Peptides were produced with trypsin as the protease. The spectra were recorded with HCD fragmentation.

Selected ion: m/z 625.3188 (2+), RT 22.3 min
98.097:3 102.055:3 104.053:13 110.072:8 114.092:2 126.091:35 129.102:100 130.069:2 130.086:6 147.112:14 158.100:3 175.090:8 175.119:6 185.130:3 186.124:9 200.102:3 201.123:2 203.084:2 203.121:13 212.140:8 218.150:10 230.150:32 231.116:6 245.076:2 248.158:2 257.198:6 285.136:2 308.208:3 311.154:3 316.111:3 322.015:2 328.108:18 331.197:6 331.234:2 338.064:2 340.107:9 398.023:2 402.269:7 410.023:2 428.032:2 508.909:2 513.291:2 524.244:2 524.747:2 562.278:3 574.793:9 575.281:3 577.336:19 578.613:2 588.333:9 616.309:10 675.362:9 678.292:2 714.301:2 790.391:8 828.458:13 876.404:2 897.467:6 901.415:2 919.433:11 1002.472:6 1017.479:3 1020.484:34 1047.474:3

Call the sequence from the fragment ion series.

The neutral mass is 1248.623 Da for the 2+ precursor at m/z 625.3188.

y ladder from the C-terminus, baseline water + proton = 19.018:
y1 147.112: +128.094 = K
y2 218.150: +71.038 = A
y3 331.234: +113.084 = L/I
y4 402.269: +71.035 = A
y 588.333: +186.064 = a gap that fits W, or A + D, or E + G (order open)
y 675.362: +87.029 = S
y 790.391: +115.029 = a gap consistent with D
y 919.433: +129.042 = E
y 1020.484: +101.051 = T
Delta (MH+ - last y): 229.15 = a gap that fits K + T (order open)

b series, read from the N-terminus, starting from a proton (1.007):
b2 230.150: +229.143 = a gap that fits K + T (order open)
b3 331.197: +101.047 = T

Putting the steps together: <229.143>TE<115.029>S<186.064>ALAK. This is not a full sequence. Any L could be I.

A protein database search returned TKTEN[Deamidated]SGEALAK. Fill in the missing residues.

The gap of 229.143 is TK, calculated 229.143.
The gap of 115.029 is N[Deamidated], calculated 115.027.
The gap of 186.064 is GE, calculated 186.064.
Its calculated mass is 1248.620 Da, and the precursor gives 1248.623.

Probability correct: 0.99
Labelled peaks: 147.112 is y(1); 218.150 is y(2); 331.234 is y(3); 402.269 is y(4); 588.333 is y(6); 675.362 is y(7); 790.391 is y(8); 919.433 is y(9); 1020.484 is y(10); 574.793 is y(11)^2; 230.150 is b(2); 331.197 is b(3); 129.102 is y(1)-H2O; 130.086 is y(1)-NH3; 201.123 is y(2)-NH3; 901.415 is y(9)-H2O; 1002.472 is y(10)-H2O; 212.140 is b(2)-H2O; 616.309 is precursor-H2O^2; 102.055 is immonium E